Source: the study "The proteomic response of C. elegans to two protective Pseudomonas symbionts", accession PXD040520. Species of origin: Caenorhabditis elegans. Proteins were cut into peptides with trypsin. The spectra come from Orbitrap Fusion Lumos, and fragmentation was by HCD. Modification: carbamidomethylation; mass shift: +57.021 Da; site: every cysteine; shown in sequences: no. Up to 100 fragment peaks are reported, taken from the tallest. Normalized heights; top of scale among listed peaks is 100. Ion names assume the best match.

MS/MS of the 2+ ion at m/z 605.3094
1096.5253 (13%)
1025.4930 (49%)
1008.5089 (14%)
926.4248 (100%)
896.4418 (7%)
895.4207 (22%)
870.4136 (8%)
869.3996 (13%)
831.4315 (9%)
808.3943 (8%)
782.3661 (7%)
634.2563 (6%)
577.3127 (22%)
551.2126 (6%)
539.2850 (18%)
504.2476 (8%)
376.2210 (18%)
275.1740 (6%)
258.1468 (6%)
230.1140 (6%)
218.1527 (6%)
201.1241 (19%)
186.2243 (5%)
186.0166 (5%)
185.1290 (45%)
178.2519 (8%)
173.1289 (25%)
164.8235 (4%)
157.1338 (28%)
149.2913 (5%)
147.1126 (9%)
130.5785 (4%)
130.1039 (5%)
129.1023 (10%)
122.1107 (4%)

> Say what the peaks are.
129.1023 [y1-18]; 147.1126 [y1]; 157.1338 [a2]; 185.1290 [b2]; 230.1140 [TQ internal]; 258.1468 [y2-17]; 275.1740 [y2]; 376.2210 [y3]; 504.2476 [y9-18^2+]; 539.2850 [y4]; 782.3661 [y6]; 869.3996 [y7]; 926.4248 [y8]; 1025.4930 [y9]; 1096.5253 [y10]

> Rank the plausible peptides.
LAVGSNEYTQK
Probability correct: 99%

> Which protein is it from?
Uncharacterized protein F23B12.7 (F23B12.7, Q19753), residues 724 to 734.

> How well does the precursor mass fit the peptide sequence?
The calculated m/z comes out at 605.3091, for an error of +0.4 ppm.

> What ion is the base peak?
m/z 926.4248, ion y8, the last 8 residues (GSNEYTQK), charge 1+.

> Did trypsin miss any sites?
Missed cleavages: none.